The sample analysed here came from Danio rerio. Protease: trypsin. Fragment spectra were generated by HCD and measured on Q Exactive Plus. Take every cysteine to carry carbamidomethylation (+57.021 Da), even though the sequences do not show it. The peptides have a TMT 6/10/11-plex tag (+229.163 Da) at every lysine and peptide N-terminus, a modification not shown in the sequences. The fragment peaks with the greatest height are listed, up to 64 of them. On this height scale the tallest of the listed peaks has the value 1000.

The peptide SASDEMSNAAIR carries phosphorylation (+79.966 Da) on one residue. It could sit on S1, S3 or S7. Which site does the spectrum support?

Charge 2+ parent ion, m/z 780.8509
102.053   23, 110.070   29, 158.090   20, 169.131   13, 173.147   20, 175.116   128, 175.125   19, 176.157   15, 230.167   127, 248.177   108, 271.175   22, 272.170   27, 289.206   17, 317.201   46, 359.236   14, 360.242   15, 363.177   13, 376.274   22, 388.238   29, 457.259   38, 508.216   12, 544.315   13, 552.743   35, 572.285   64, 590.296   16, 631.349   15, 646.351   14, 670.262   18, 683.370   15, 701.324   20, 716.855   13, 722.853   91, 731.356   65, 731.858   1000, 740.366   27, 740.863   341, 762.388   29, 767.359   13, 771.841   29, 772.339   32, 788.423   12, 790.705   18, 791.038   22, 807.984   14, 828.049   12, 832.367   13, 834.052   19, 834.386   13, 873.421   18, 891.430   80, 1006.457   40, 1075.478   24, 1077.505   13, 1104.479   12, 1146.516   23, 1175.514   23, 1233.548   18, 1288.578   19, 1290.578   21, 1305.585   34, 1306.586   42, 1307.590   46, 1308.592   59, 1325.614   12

The modification sits at S3, so the peptide is SAS(ph)DEMSNAAIR. The fragment evidence, b1 at 317.201 and b2 at 388.238, agrees with S3 but not with S1. Placement on S3 fits y7 at 762.388, y8 at 891.430 and y9 at 1006.457; placement on S7 does not.

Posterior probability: 0.99
Peak labels: 102.053 (immonium E); 158.090 (y1-NH3); 175.116 (y1); 230.167 (cleaved tag); 271.175 (y2-NH3); 289.206 (a1); 317.201 (b1); 359.236 (y3); 360.242 (a2); 388.238 (b2); 457.259 (b3-H3PO4); 544.315 (y5); 572.285 (b4-H3PO4); 631.349 (y6); 670.262 (b4); 701.324 (b5-H3PO4); 731.858 (precursor-H3PO4++); 762.388 (y7); 771.841 (precursor-H2O++); 772.339 (precursor-NH3++); 832.367 (b6-H3PO4); 873.421 (y8-H2O); 891.430 (y8); 1006.457 (y9); 1075.478 (y10-H3PO4); 1104.479 (b9-H3PO4); 1146.516 (y11-H3PO4); 1175.514 (b10-H3PO4)